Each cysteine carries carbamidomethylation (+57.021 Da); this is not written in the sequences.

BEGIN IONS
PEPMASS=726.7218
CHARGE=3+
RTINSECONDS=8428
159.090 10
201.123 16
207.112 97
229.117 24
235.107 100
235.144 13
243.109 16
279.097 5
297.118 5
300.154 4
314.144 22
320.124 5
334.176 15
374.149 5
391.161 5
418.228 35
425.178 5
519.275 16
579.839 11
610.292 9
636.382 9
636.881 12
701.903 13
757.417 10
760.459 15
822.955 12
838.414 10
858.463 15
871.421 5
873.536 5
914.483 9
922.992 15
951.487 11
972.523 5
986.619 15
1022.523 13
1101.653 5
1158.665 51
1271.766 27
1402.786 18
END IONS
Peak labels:
- 418.228: y4
- 519.275: y5 +T
- 760.459: y7 +K[Methyl]V
- 873.536: y8 +I
- 986.619: y9 +L
- 1101.653: y10 +D
- 1158.665: y11 +G
- 579.839: y11²⁺
- 1271.766: y12 +L
- 636.382: y12²⁺
- 1402.786: y13 +M
- 701.903: y13²⁺
- 822.955: y15²⁺ +NQ
- 858.463: y16²⁺ +A
- 922.992: y17²⁺ +E
- 972.523: y18²⁺ +V
- 235.107: b2 +AY
- 334.176: b3 +V
- 757.417: y14-NH3²⁺
- 914.483: y17-NH3²⁺
- 207.112: a2
- 201.123: internal-VT
- 229.117: internal-VE
- 243.109: internal-NQ
- 300.154: internal-VEA
- 314.144: internal-ANQ
- 374.149: internal-NQM
- 636.881: y12²⁺ 13C
Suggested sequence: AYVEANQMLGDLIK[Methyl]VTPSSK
Assignment confidence: very likely
Modifications: methylation on K14
Formula: C96H160N24O31S
Calculated mass: 2177.1402 Da
Precursor error: +1.5 ppm
Share of listed intensity explained: 86%
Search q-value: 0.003
Measured neutral mass: 2177.144 Da

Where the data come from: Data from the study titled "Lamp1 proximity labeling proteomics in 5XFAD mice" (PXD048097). Origin (species): Mus musculus. Digestion enzyme: trypsin. Acquisition details: instrument Q Exactive, fragmentation HCD.